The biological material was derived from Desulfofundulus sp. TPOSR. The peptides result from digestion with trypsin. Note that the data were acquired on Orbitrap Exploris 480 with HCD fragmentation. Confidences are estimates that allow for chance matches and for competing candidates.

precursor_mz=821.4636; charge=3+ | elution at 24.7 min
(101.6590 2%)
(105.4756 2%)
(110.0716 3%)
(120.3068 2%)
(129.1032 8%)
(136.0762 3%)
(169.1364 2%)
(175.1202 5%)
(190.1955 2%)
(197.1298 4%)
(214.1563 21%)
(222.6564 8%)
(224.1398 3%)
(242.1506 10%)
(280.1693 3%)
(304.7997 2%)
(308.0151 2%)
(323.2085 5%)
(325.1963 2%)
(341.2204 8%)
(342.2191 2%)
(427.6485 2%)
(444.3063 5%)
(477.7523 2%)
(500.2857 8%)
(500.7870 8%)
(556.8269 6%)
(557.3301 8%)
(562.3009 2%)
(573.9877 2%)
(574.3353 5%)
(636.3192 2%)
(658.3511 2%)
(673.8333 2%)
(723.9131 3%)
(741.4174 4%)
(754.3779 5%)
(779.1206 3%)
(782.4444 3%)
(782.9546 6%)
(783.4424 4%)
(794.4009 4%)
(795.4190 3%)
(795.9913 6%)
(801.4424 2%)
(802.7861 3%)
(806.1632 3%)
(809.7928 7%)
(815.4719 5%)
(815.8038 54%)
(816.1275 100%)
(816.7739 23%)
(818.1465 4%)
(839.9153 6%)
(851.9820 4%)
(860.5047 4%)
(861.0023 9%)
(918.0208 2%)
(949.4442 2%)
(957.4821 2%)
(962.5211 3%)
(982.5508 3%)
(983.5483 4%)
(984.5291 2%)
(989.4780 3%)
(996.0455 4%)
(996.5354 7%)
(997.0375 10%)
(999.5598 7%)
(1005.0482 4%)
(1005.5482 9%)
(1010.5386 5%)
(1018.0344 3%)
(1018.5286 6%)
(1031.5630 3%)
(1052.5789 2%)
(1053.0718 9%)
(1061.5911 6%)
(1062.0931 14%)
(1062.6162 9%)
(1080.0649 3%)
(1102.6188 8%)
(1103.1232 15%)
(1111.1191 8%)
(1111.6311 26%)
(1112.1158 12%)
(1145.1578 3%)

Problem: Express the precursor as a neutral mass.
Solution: With 1.00728 as the proton mass, (m/z − 1.00728) × 3 = 2461.369 Da.

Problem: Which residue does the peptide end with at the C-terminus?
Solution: Arginine, symbol R.

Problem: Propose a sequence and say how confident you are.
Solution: QIVISSDRPPKEIPTLEDRLR (0.99)

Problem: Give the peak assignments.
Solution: 214.1563 (a2) | 1103.1232 (y19-NH3++ isotope) | 1062.0931 (y18++ isotope) | 242.1506 (b2) | 1053.0718 (y18-NH3++) | 1005.5482 (y17++ isotope) | 500.7870 (y8++ isotope) | 1102.6188 (y19-NH3++) | 222.6564 (y3++) | 341.2204 (b3) | 500.2857 (y8++) | 557.3301 (y9++ isotope) | 1111.1191 (y19++) | 996.5354 (b9) | 999.5598 (y8) | 1061.5911 (y18++) | 556.8269 (y9++) | 815.4719 (prec-H2O+++) | 175.1202 (y1) | 323.2085 (b3-H2O) | 444.3063 (y3) | 851.9820 (y14-NH3++) | 783.4424 (y6-H2O) | 1005.0482 (y17++) | 860.5047 (y14++) | 996.0455 (y17-H2O++) | 224.1398 (b2-H2O) | 723.9131 (b13-NH3++) | 280.1693 (y4++) | 782.4444 (y13++) | 982.5508 (y8-NH3) | 1052.5789 (y18-H2O++) | 918.0208 (y15++)

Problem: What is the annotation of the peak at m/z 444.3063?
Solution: Ion: y3. m/z: 444.3063. Corresponds to the last 3 residues (RLR), charge 1+.